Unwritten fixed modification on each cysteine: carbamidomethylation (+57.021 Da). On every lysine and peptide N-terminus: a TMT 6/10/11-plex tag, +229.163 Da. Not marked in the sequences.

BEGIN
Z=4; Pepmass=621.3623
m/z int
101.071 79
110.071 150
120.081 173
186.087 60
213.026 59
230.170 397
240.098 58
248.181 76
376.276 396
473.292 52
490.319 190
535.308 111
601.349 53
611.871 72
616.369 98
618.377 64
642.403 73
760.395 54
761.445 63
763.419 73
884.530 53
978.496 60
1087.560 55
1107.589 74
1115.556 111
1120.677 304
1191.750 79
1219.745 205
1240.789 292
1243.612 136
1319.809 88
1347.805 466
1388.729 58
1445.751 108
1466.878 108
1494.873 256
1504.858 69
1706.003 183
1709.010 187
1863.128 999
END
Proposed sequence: ASFIDKVQFLEQQNK
Assignment confidence: secure, 99%
Formula: C105[13C]12H187N24[15N]3O31
Explained intensity: 50%
Cleavages seen: 9 of 14
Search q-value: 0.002
Protein match: Keratin, type II cytoskeletal 4 (KRT4, P19013)
Residues whose order the peaks leave open: A1-F3, I4-D5, L10-Q12
Fragment matches: b8 1347.805, tag ion 230.170, y1 376.276, b6 1120.677, b9 1494.873, b7 1219.745, y2 490.319, imm(F) 120.081, b3 535.308, a9 1466.878, a8 1319.809, a7 1191.750, imm(Q) 101.071, b5 763.419, y3 618.377, y3-NH3 601.349, y2-NH3 473.292

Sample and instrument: This one is from Homo sapiens. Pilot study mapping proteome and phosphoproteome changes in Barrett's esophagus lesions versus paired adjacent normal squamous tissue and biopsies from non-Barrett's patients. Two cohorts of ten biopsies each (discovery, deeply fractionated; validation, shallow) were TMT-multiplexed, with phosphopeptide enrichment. Sample conditions: material: esophageal biopsy; multiplexed: Barrett's esophagus, paired adjacent normal and non-Barrett's control biopsies. Proteins were subjected to digestion with trypsin. Measured on Q Exactive HF-X. Fragments with a clear isotope pattern were recalculated as singly charged ions.